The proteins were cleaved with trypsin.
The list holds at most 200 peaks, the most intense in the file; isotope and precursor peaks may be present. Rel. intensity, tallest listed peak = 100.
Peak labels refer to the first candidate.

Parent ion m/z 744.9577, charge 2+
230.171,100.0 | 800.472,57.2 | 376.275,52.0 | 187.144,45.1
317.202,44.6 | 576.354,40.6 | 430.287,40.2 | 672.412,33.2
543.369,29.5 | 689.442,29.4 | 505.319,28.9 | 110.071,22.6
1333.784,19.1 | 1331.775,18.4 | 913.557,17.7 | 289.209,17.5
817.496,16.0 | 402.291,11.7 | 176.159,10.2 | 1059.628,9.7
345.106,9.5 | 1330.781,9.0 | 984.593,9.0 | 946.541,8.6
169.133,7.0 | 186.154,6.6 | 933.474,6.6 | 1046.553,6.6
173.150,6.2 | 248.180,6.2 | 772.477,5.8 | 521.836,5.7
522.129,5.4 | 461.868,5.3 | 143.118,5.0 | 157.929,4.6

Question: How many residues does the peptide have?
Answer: Peptide length = 9 residues.

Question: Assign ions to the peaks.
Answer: 230.171 whole tag, 289.209 a1, 317.202 b1, 376.275 y1, 402.291 a2, 430.287 b2, 505.319 y2, 543.369 b3, 576.354 y3, 672.412 b4, 689.442 y4, 772.477 a5, 800.472 b5, 817.496 y5, 913.557 b6, 946.541 y6, 984.593 b7, 1059.628 y7

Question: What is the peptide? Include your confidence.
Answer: (+229.16)-SILEQLAEK(+229.16), confident

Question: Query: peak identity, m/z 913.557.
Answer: m/z 913.557 is assigned as b6, that is, the first 6 residues (SILEQL), charge 1+.